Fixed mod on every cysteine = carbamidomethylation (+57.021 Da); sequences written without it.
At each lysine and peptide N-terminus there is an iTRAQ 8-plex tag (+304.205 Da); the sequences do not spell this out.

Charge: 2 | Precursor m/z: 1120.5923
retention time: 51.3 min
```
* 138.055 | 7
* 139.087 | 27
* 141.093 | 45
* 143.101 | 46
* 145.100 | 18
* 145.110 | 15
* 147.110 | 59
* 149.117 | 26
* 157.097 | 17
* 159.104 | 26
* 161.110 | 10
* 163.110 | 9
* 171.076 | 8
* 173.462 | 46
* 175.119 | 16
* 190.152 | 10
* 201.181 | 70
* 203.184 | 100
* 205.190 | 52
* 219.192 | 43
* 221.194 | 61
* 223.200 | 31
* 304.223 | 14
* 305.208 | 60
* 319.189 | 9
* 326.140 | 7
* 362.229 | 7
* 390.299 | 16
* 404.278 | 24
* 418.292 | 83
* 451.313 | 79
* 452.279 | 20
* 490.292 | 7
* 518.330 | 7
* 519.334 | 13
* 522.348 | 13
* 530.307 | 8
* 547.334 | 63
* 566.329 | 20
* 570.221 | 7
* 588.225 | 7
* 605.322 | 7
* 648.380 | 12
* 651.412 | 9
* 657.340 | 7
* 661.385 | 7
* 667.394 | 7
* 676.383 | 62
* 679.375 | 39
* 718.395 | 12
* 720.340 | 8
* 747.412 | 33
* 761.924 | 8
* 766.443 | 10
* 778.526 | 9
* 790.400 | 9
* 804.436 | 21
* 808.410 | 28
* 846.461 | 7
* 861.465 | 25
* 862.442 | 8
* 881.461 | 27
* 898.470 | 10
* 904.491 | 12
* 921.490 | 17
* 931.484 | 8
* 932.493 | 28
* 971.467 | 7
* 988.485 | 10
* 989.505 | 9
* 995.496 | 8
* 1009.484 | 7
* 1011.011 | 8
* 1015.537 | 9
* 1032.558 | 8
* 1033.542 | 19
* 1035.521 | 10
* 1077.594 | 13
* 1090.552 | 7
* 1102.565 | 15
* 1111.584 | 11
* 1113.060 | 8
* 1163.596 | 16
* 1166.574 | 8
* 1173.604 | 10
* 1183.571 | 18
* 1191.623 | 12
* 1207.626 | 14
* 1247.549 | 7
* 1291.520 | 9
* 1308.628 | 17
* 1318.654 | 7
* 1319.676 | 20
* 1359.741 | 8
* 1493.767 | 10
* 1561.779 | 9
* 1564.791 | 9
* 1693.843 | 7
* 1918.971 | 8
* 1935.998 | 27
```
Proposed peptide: LEEAGGATSAQIEMN[-17.0265]K [favoured, 75%]
Assignments:
ion	m/z
a1	390.299
b1	418.292
y1	451.313
b2	547.334
a3	648.380
b3	676.383
y3	679.375
b4	747.412
y4-H2O	790.400
b5	804.436
y4	808.410
b6	861.465
y5-NH3	904.491
y5	921.490
b7	932.493
b8-H2O	1015.537
b8	1033.542
b9-H2O	1102.565
parent-H2O²⁺	1111.584
b10-H2O	1173.604
b10	1191.623
y8	1207.626
b11	1319.676
y12	1493.767
b13	1561.779
y13	1564.791
y14	1693.843

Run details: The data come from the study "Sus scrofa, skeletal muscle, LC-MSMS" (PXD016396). Source organism: Sus scrofa domesticus. Experimental condition: run type: fraction series; strain: Duroc x Landrace x Large White crossbred; material: longissimus dorsi skeletal muscle; multiplexed diets: control (1.31% lysine), lysine deficiency (0.83% lysine), lysine rescue, pooled reference; fraction: 10. Proteins were subjected to digestion with trypsin. Acquired on Orbitrap Fusion with HCD.